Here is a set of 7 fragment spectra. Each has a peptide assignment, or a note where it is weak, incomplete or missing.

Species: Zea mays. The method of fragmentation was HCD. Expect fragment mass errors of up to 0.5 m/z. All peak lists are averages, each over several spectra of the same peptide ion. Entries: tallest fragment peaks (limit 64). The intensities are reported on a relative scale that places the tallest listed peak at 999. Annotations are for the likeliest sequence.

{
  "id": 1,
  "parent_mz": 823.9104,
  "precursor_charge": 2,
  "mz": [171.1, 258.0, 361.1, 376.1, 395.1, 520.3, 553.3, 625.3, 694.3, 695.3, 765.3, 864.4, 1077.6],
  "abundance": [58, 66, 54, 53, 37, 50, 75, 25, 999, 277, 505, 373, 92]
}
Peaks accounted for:
- 694.3: y6
- 765.3: y7 +A
- 864.4: y8 +V
- 258.0: y2-H2O
- 553.3: b4-H2O
- 695.3: y6 iso1
Likeliest peptide: MFYEIVVAPGYTEK (60%)

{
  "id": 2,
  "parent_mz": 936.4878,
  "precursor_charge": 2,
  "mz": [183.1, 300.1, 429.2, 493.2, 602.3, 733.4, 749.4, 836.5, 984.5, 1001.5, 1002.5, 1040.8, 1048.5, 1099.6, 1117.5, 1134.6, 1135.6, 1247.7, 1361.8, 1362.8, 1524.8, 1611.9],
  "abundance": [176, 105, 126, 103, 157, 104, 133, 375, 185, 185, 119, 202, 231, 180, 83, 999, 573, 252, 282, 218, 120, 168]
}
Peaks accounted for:
- 749.4: y6
- 836.5: y7 +S
- 1134.6: y10 +GQI
- 1247.7: y11 +I
- 1361.8: y12 +N
- 1524.8: y13 +Y
- 1611.9: y14 +S
- 1117.5: y10-NH3
- 493.2: b4-H2O
- 1135.6: y10 iso1
- 1362.8: y12 iso1
Likeliest peptide: M(+15.99)ISYNIGQISYLNALR (90%)
Share of listed intensity explained: 65%
Order taken from the database: M1-I2, G7-I9, Y11-R16

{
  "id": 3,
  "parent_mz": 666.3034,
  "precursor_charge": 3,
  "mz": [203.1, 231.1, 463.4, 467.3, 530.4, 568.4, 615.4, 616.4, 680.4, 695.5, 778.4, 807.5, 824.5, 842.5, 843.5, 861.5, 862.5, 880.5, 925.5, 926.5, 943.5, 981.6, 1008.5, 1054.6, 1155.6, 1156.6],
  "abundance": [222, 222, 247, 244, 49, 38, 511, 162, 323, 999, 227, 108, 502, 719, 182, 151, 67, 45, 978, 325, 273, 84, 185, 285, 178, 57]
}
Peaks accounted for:
- 695.5: y6
- 824.5: y7 +E
- 463.4: y8++ +T
- 1054.6: y9 +E
- 467.3: b3 +M(+15.99)RY
- 842.5: b6 +PDY
- 943.5: b7 +T
- 807.5: y7-NH3
- 925.5: y8 or y15++
- 1155.6: y10 or b9-H2O
- 843.5: b6 iso1
Likeliest peptide: M(+15.99)RYPDYTETESGLQYK (90%)
Share of listed intensity explained: 64%
Order taken from the database: M1-Y3, P4-Y6, S11-K16

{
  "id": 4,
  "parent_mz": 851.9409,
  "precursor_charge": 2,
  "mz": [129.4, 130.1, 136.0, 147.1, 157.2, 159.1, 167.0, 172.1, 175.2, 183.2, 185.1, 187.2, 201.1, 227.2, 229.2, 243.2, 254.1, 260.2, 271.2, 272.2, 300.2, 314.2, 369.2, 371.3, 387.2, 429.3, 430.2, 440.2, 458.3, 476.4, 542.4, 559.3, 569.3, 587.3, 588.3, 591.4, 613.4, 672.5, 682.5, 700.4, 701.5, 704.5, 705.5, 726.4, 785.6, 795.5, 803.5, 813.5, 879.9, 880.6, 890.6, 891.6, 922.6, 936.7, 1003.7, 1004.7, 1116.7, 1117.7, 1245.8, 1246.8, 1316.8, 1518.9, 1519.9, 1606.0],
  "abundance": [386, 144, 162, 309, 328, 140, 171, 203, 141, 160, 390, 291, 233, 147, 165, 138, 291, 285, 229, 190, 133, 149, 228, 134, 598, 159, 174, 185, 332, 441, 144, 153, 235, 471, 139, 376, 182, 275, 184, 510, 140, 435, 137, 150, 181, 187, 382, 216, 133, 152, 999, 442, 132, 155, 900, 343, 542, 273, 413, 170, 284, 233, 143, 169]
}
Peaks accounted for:
- 147.1: y1 +K
- 260.2: y2 +I
- 476.4: y4 +SE
- 591.4: y5 +D
- 704.5: y6 +I
- 803.5: y7 +V
- 890.6: y8 +S
- 1003.7: y9 +L
- 1116.7: y10 +L
- 1245.8: y11 +E
- 1316.8: y12 +A
- 1518.9: y14 +SD
- 1606.0: y15 +S
- 185.1: b2 +PS
- 272.2: b3 +S
- 387.2: b4 +D
- 458.3: b5 +A
- 587.3: b6 +E
- 700.4: b7 +L
- 813.5: b8 +L
- 130.1: y1-NH3
- 243.2: y2-NH3
- 371.3: y3-H2O
- 254.1: b3-H2O
- 369.2: b4-H2O
- 440.2: b5-H2O
- 569.3: b6-H2O
- 682.5: b7-H2O
- 795.5: b8-H2O
- 157.2: a2
- 430.2: a5
- 559.3: a6
- 672.5: a7
- 588.3: b6 iso1
- 701.5: b7 iso1
- 705.5: y6 iso1
- 891.6: y8 iso1
- 1004.7: y9 iso1
- 1117.7: y10 iso1
- 1246.8: y11 iso1
- 1519.9: y14 iso1
Likeliest peptide: PSSDAELLSVIDSEIK (99%)
Share of listed intensity explained: 76%
Order taken from the database: S13-E14

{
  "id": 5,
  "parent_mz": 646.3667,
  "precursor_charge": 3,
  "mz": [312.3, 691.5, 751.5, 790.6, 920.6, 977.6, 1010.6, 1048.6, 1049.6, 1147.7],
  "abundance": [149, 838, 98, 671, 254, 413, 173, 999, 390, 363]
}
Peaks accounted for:
- 691.5: y6
- 790.6: y7 +V
- 920.6: b8
- 977.6: b9 +G
- 1048.6: b10 +A
- 1147.7: b11 +V
- 1049.6: b10 iso1
Likeliest peptide: LLQHADLEGAVVLVFANK (90%)
Share of listed intensity explained: 90%
Order taken from the database: L1-E8, L13-K18

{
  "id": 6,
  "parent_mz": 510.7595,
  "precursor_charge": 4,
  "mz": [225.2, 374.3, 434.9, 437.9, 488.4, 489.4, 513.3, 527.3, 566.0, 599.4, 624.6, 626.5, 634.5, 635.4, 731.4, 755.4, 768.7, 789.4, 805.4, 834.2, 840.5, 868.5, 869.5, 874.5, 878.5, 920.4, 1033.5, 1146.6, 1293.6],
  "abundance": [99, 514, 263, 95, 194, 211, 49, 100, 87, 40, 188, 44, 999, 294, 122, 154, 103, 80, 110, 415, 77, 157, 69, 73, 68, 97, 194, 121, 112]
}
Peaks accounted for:
- 634.5: y5
- 434.9: y10+++
- 1146.6: y9-H2O
- 374.3: y3 or b3
- 834.2: y13++ or b13++
- 635.4: y5 iso1
Likeliest peptide: LFILDHHDHFMPYLNK (90%)
Share of listed intensity explained: 51%
Order taken from the database: L1-H6, H7-M11, P12-K16

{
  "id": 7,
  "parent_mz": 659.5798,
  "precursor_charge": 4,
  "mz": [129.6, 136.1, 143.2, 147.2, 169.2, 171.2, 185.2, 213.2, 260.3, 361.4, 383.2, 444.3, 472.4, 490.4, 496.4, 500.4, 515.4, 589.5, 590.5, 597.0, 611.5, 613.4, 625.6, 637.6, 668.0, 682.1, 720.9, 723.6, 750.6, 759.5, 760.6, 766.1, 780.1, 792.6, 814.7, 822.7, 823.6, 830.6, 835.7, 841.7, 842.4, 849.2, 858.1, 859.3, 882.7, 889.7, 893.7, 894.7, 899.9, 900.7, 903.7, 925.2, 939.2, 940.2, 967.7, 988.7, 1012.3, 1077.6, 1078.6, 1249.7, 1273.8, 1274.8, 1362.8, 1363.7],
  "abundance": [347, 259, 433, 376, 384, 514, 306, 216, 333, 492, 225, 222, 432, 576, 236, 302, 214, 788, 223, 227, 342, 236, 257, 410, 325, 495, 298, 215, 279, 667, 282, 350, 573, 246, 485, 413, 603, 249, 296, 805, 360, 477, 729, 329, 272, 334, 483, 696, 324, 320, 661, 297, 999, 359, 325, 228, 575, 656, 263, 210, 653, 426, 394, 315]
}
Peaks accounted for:
- 147.2: y1 +K
- 260.3: y2 +L
- 361.4: y3 +T
- 490.4: y4 +E
- 589.5: y5 +V
- 759.5: y7 +VA
- 830.6: y8 +A
- 1077.6: y10 +SC(+57.02)
- 1273.8: y12 +PV
- 637.6: y12++
- 1012.3: y19++
- 720.9: y20+++ +H
- 822.7: y23+++ +SFA
- 841.7: y24+++ +G
- 171.2: b2 +LG
- 1362.8: b13
- 682.1: b13++
- 780.1: b15++ +PV
- 823.6: b16++ +S
- 903.7: b17++ +C(+57.02)
- 939.2: b18++ +A
- 988.7: b19++ +V
- 143.2: a2
- 613.4: b6 or b12++
- 136.1: imm. Y
- 590.5: y5 iso1
- 760.6: y7 iso1
- 1078.6: y10 iso1
- 1274.8: y12 iso1
- 1363.7: b13 iso1
Likeliest peptide: LGSFAHGFTYSGHPVSC(+57.02)AVAVETLK (99%)
Share of listed intensity explained: 55%
Order taken from the database: S3-A5, G7-H13, P14-V15